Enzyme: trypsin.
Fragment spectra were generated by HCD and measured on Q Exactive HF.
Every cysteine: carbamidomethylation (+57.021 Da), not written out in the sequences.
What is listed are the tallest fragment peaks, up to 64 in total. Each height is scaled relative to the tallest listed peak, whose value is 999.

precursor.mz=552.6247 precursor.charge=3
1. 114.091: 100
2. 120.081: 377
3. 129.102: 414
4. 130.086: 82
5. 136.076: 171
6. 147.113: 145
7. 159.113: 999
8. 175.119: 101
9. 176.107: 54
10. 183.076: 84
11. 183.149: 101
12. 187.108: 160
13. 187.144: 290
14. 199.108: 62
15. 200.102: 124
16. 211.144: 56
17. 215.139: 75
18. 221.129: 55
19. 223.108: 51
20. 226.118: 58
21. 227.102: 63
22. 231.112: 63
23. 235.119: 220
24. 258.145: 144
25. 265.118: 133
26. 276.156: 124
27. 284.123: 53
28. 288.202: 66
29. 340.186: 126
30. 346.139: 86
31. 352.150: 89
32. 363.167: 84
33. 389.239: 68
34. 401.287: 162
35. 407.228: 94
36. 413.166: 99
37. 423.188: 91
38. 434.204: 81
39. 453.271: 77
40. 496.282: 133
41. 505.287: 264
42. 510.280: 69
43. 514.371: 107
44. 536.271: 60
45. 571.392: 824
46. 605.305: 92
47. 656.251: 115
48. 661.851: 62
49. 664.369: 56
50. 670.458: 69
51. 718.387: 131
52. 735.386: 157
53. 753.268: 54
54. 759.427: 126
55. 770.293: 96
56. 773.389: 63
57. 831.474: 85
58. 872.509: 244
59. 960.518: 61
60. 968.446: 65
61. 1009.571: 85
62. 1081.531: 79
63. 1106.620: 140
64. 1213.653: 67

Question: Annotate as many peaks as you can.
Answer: y1 +K = 147.11; y2 +E = 276.16; y3 +I = 389.24; y6 +QEL = 759.43; y7 +L = 872.51; y8 +H = 1009.57; y8^2+ = 505.29; y9 +P = 1106.62; y11^2+ +TD = 661.85; y12^2+ +F = 735.39; b2 +SV = 187.11; y1-H2O = 129.10; y1-NH3 = 130.09; y2-H2O = 258.15; y8-H2O^2+ = 496.28; a2 = 159.11; internal PHLQE = 605.31; internal PHLQEL = 718.39; imm F = 120.08

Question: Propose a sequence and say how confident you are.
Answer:
1. SVFTDPHLQELIEK (firm)